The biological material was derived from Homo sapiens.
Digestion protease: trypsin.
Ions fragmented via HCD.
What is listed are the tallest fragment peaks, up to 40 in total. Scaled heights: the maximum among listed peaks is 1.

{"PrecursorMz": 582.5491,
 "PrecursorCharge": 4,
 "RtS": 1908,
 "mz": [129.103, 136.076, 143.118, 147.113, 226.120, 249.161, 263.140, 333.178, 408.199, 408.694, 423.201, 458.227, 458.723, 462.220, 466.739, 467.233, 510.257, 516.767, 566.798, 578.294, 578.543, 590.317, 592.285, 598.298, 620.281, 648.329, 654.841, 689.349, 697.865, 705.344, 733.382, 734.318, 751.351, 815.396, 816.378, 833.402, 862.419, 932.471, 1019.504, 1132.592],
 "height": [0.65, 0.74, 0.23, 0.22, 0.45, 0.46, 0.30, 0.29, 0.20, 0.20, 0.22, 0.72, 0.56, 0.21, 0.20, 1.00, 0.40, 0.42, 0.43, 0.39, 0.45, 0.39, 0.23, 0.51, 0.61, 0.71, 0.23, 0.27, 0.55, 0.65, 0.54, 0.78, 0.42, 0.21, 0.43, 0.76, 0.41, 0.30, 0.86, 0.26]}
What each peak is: y1 (147.113) | y3 (333.178) | y4 (462.220) | y5 (590.317) | y6 (705.344) | y7 (833.402) | y8 (932.471) | y8^2 (466.739) | y9 (1019.504) | y9^2 (510.257) | y10 (1132.592) | y10^2 (566.798) | y11^2 (648.329) | y12^2 (697.865) | y13^2 (733.382) | b5 (620.281) | b6 (734.318) | b7 (862.419) | b8^2 (467.233) | b9^2 (516.767) | b10^2 (598.298) | b11^2 (654.841) | y1-H2O (129.103) | y7-H2O (815.396) | y7-NH3 (816.378) | y7-H2O^2 (408.199) | y7-NH3^2 (408.694) | b7-NH3^2 (423.201) | b8-H2O^2 (458.227) | b8-NH3^2 (458.723) | b12-H2O^2 (689.349) | a5 (592.285) | p-NH3^4 (578.294) | internal VY (263.140) | immonium Y (136.076) | p-NH3^4+i (578.543)
Rank 1: NREGYNKAVYISVQDKEGEK
Probability: 99%
Close rivals: n/a
Modifications: none
Calculated mass: 2326.1553 Da
Intensity explained: 91%
Observed mass: 2326.167 Da
Order taken from the database: N1-Y5, G18-E19